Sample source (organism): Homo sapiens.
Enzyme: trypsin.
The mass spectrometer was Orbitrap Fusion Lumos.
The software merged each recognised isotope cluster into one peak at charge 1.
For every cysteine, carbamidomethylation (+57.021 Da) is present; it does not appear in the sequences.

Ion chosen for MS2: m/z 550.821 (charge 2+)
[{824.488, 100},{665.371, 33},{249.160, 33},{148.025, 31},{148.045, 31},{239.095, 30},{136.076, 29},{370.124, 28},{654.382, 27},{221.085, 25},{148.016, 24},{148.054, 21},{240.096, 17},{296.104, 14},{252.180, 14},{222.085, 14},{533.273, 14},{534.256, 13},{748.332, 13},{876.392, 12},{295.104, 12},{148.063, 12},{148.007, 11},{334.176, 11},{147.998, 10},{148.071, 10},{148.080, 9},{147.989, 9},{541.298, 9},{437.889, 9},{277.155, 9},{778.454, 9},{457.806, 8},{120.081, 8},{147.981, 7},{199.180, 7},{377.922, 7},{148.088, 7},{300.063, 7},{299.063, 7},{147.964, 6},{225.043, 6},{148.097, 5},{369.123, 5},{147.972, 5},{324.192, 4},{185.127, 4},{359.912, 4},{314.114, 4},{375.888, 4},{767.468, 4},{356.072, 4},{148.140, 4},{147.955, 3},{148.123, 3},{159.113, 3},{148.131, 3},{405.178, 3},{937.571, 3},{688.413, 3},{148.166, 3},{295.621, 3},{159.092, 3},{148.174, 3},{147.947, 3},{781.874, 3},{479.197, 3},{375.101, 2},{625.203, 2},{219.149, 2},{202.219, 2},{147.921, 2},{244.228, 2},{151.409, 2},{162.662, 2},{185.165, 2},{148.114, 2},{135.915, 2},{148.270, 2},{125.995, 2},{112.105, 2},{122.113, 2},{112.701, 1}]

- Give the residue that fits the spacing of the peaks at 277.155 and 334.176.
  Taking the difference yields 57.021, in agreement with glycine (G), residue mass 57.021.

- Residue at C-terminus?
  It is arginine (R).

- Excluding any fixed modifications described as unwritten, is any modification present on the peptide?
  Yes, this peptide carries a heavy SILAC label on R9.

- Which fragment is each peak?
  824.488,y7
249.160,a2
136.076,Imm-Y
654.382,y5
334.176,b3
541.298,y4
277.155,b2
185.127,y1
767.468,y6
937.571,y8

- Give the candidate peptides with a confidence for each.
  YLGLLENLR(+10), probability 99%

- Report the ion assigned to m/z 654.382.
  What appears at m/z 654.382 is y5, namely the last 5 residues (LENLR), charge 1+.

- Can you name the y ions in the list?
  y1, y4, y5, y6, y7 and y8.